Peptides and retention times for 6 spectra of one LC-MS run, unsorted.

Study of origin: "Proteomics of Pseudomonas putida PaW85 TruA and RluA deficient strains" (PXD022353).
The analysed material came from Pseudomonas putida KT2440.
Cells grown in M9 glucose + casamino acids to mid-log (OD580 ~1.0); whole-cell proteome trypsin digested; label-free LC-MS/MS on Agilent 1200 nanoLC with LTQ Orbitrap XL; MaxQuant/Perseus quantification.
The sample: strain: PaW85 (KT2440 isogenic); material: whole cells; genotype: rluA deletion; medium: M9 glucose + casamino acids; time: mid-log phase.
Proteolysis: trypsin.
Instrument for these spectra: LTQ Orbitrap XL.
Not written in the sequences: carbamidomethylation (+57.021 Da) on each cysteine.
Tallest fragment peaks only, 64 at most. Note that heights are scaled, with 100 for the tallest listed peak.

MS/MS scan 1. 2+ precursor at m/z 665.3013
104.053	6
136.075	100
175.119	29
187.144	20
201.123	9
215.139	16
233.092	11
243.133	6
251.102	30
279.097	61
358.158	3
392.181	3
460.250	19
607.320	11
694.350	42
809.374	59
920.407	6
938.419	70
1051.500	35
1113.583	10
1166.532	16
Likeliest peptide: YDIEDSFGIDR
Conf.: 0.99
Annotated peaks: y1 (175.119), y4 (460.250), y5 (607.320), y6 (694.350), y7 (809.374), y8 (938.419), y9 (1051.500), y10 (1166.532), b2 (279.097), b3 (392.181), y8-H2O (920.407), a2 (251.102), IE-CO internal (215.139), IE internal (243.133), DIE internal (358.158), imm(Y) (136.075)
RT: 159.4 min

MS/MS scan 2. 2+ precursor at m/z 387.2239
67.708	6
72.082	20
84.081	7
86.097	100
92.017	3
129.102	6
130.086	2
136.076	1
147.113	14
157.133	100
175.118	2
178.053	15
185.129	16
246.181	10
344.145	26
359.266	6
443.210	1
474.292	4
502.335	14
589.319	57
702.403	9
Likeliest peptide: ALDDLVK
Conf.: 0.99
Annotated peaks: y1 (147.113), y2 (246.181), y3 (359.266), y4 (474.292), y5 (589.319), y6 (702.403), b2 (185.129), y1-H2O (129.102), y1-NH3 (130.086), a2 (157.133), LDD internal (344.145), imm(V) (72.082), imm(K-NH3) (84.081), imm(L/I) (86.097)
RT: 95.2 min

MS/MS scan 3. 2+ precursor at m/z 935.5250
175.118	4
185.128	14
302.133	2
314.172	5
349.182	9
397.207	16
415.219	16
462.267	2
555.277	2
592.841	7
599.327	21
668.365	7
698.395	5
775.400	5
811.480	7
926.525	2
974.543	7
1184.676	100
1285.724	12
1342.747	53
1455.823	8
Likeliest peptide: IAETLGTPLYLVHISSR
Conf.: 0.99
Annotated peaks: y1 (175.118), y3 (349.182), y4 (462.267), y5 (599.327), y6 (698.395), y7 (811.480), y8 (974.543), y10 (1184.676), y10^2 (592.841), y11 (1285.724), y12 (1342.747), y13 (1455.823), b2 (185.128), b3 (314.172), b4 (415.219), b4-H2O (397.207), b7-H2O (668.365), precursor-H2O^2 (926.525), AET internal (302.133)
RT: 178.4 min

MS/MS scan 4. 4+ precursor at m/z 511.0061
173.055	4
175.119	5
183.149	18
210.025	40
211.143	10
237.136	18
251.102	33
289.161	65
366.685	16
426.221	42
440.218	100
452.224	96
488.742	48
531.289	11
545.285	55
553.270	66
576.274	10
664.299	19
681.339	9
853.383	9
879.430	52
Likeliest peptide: VHMAHVGFPLVGDQTYGGR
Conf.: 0.99
Annotated peaks: y1 (175.119), y3 (289.161), y4 (452.224), y5 (553.270), y6 (681.339), y8 (853.383), b2 (237.136), b5 (576.274), b7^2 (366.685), b8 (879.430), b8^2 (440.218), b9^2 (488.742), b10^2 (545.285), y6-NH3 (664.299), GD internal (173.055), PL-CO internal (183.149), PL internal (211.143)
RT: 136.4 min

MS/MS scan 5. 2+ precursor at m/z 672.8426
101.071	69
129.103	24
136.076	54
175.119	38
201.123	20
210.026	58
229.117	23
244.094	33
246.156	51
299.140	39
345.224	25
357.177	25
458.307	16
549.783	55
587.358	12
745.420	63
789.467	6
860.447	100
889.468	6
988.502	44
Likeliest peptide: LDQQDGTELVAR
Conf.: 0.99
Annotated peaks: y1 (175.119), y2 (246.156), y3 (345.224), y4 (458.307), y5 (587.358), y7 (745.420), y8 (860.447), y9 (988.502), b2 (229.117), b3 (357.177), y10-H2O^2 (549.783), a2 (201.123), DQ internal (244.094), imm(Q) (101.071)
RT: 79.5 min

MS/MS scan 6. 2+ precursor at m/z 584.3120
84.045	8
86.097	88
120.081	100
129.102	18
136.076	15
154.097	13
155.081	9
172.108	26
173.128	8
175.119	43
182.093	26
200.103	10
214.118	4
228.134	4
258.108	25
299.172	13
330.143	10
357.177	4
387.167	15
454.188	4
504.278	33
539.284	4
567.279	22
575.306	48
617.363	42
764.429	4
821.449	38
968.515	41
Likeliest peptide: QAFGFLTLDR
Conf.: 0.99
Annotated peaks: y1 (175.119), y4 (504.278), y5 (617.363), y6 (764.429), y7 (821.449), y8 (968.515), b2 (200.103), b2-H2O (182.093), b3-NH3 (330.143), b4-NH3 (387.167), a2 (172.108), precursor-H2O^2 (575.306), imm(Q-NH3) (84.045), imm(L/I) (86.097), imm(F) (120.081)
RT: 186.3 min